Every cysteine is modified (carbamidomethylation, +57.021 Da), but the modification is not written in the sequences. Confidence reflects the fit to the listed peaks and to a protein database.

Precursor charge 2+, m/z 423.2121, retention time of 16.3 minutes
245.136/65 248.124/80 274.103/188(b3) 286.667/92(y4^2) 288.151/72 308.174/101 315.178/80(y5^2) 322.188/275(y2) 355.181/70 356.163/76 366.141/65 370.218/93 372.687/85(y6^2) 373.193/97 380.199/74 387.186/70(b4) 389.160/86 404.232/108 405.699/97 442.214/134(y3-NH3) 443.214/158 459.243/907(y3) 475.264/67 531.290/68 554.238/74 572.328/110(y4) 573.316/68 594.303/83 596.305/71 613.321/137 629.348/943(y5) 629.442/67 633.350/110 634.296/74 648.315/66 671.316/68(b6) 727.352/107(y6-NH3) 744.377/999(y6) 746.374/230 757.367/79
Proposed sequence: TDGLHFR (prob. 99%)
PTMs: none
Molecular formula: C37H56N12O11
Protein's organism: Homo sapiens
Precursor neutral mass: 844.410 Da
Order not fixed by the main ion series: none

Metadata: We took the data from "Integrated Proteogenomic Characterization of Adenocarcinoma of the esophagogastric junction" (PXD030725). The sample was taken from Homo sapiens. Recorded for this sample: material: esophagogastric junction tissue. The protein sample was treated with trypsin for digestion. Run on autoflex.